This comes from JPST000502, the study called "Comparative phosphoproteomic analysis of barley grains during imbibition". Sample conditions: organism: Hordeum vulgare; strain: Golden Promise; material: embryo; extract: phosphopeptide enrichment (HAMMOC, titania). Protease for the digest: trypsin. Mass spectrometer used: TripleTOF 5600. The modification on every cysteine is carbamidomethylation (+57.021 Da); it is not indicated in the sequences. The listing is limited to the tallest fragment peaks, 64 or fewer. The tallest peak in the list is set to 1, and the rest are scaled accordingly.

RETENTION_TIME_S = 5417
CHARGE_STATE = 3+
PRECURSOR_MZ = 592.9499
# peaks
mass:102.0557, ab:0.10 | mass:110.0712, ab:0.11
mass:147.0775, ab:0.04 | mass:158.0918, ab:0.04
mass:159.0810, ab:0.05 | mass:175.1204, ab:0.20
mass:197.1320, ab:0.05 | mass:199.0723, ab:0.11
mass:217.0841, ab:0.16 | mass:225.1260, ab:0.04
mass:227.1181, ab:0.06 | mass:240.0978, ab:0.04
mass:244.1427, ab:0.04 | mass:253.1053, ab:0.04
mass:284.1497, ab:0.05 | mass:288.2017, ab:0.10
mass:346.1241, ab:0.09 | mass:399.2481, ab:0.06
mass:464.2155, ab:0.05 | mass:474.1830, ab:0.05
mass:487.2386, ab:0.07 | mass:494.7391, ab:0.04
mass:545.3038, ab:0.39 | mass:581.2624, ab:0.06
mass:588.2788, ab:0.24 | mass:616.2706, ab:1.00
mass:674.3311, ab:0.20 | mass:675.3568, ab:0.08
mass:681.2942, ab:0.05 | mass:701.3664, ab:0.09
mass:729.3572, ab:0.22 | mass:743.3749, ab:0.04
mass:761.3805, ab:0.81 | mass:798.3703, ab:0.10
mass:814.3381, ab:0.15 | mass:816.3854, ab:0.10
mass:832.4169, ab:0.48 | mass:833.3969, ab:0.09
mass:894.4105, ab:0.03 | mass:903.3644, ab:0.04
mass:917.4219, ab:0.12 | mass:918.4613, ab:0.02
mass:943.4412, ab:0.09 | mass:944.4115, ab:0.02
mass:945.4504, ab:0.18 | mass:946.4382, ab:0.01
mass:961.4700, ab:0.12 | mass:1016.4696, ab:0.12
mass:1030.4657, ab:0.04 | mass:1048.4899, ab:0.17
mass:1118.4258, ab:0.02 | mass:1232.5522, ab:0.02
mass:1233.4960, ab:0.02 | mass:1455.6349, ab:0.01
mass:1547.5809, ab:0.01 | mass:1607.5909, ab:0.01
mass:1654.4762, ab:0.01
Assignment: SRGEGEISEASEEQIR - 99%
Modifications: none
Chemical formula: C70H117N23O31
Calculated monoisotopic mass: 1775.8286 Da
Matched intensity: 77%
Precursor neutral mass: 1775.828 Da
Termini: one end was not made by the enzyme
Stretches of unproven order: S1-R2, G3-E4, G5-E6, S11-E12
Fragment annotation: 175.1204 [y1] | 288.2017 [y2] | 545.3038 [y4] | 761.3805 [y6] | 832.4169 [y7] | 961.4700 [y8] | 1048.4899 [y9] | 674.3311 [y12^2+] | 244.1427 [b2] | 616.2706 [b6] | 729.3572 [b7] | 816.3854 [b8] | 1016.4696 [b10] | 1232.5522 [b12] | 681.2942 [b13^2+] | 158.0918 [y1-17] | 743.3749 [y6-18] | 943.4412 [y8-18] | 1030.4657 [y9-18] | 227.1181 [b2-17] | 798.3703 [b8-18] | 464.2155 [b9-18^2+] | 588.2788 [a6] | 199.0723 [int(SE-18)] | 217.0841 [int(SE)] | 346.1241 [int(SEE)] | 474.1830 [int(SEEQ)] | 102.0557 [immonium E]